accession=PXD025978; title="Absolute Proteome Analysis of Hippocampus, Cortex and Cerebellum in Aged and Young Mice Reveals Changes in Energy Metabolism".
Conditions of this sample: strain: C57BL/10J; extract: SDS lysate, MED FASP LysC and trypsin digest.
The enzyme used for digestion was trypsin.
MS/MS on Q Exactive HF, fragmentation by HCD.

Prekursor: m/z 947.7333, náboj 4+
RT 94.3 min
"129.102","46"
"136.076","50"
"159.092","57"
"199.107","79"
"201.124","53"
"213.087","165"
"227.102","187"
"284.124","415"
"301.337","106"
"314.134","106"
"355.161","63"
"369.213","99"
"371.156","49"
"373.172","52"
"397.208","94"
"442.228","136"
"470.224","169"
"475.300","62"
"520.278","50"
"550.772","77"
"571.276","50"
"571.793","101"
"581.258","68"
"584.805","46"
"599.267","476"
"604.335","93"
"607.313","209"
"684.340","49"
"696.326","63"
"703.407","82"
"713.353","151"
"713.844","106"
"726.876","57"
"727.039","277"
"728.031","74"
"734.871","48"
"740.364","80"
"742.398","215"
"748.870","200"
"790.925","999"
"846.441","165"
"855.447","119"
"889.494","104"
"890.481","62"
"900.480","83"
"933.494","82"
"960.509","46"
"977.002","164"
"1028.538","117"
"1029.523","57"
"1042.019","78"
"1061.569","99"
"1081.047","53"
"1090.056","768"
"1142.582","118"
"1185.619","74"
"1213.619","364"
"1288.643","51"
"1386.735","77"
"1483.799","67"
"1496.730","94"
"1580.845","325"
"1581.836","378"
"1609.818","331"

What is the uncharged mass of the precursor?
Result 3786.904 Da; calc: (m/z − 1.00728) × 4.

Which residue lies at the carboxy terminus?
It is lysine (K).

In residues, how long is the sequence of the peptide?
The peptide has 35 residues.

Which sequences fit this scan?
LSEATRELQNAPDAIPESGVEPPPLDTAWVEATRK
Match confidence: 99%
Next best: none

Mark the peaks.
790.925 y_14²⁺, 1090.056 y_20²⁺, 599.267 PESGVE internal, 284.124 APD internal, 1581.836 y_14 13C, 1213.619 b_11, 1609.818 b_15, 1580.845 y_14, 727.039 y_20³⁺, 742.398 y_13²⁺, 607.313 b_11²⁺, 748.870 b_14²⁺, 227.102 PE internal, 470.224 PESGV internal, 846.441 y_15-H2O²⁺, 213.087 PD internal, 977.002 y_18²⁺, 713.353 b_13²⁺, 442.228 b_8-NH3²⁺, 855.447 y_15²⁺, 1142.582 b_10, 1028.538 b_9, 314.134 PES internal, 889.494 y_7, 571.793 b_10²⁺, 1061.569 y_9, 1496.730 b_14, 397.208 PDAI internal, 604.335 y_5, 900.480 b_8, 933.494 y_17²⁺, 703.407 y_6, 740.364 b_14-NH3²⁺, 199.107 PE-CO internal, 1386.735 y_12, 1185.619 a_11, 1483.799 y_13, 355.161 APDA internal, 475.300 y_4, 159.092 Imm-W, 201.124 b_2, 1081.047 y_20-H2O²⁺, 373.172 ESGV internal, 520.278 PPPLD internal, 371.156 PESG internal, 684.340 PLDTAW internal, 129.102 y_1-H2O

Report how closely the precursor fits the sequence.
From the calculated m/z, 947.7339, an error of -0.6 ppm follows.

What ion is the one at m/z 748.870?
The ion b_14²⁺ gives the peak at m/z 748.870; it corresponds to the first 14 residues (LSEATRELQNAPDA), charge 2+.